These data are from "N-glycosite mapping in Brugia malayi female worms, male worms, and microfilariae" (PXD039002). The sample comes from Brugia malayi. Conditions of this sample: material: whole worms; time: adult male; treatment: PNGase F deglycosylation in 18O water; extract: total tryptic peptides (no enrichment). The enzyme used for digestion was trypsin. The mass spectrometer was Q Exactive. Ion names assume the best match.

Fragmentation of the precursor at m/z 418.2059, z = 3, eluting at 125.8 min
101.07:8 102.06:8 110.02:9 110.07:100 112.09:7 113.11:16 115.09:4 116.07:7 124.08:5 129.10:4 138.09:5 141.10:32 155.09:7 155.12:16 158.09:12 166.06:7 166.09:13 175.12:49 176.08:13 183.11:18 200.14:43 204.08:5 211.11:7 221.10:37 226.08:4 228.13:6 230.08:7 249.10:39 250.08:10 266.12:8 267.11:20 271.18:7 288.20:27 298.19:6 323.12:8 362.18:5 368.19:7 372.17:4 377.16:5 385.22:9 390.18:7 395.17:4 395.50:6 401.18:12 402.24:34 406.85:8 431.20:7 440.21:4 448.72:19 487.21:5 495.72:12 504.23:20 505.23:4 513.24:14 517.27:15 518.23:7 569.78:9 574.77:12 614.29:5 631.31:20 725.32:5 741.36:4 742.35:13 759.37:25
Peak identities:
* 175.12 = y(1)
* 288.20 = y(2)
* 402.24 = y(3)
* 517.27 = y(4)
* 631.31 = y(5)
* 759.37 = y(6)
* 448.72 = y(7)^2
* 513.24 = y(8)^2
* 569.78 = y(9)^2
* 228.13 = b(2)
* 158.09 = y(1)-NH3
* 271.18 = y(2)-NH3
* 385.22 = y(3)-NH3
* 614.29 = y(5)-NH3
* 741.36 = y(6)-H2O
* 742.35 = y(6)-NH3
* 440.21 = y(7)-NH3^2
* 504.23 = y(8)-H2O^2
* 211.11 = b(2)-NH3
* 200.14 = a(2)
* 230.08 = int ND
* 249.10 = int EH-H2O
* 266.12 = int HQ
* 267.11 = int EH
* 377.16 = int EHQ-H2O
* 395.17 = int EHQ
* 101.07 = imm(Q)
* 102.06 = imm(E)
* 110.07 = imm(H)
* 112.09 = imm(R-NH3)
Rank 1: NLEHQNDNLR [firm, 99%]
PTMs: none | Molecular formula: C50H81N19O19 | Calculated mass: 1251.5956 Da | Explained intensity: 63% | Bonds covered: 9 of 9 | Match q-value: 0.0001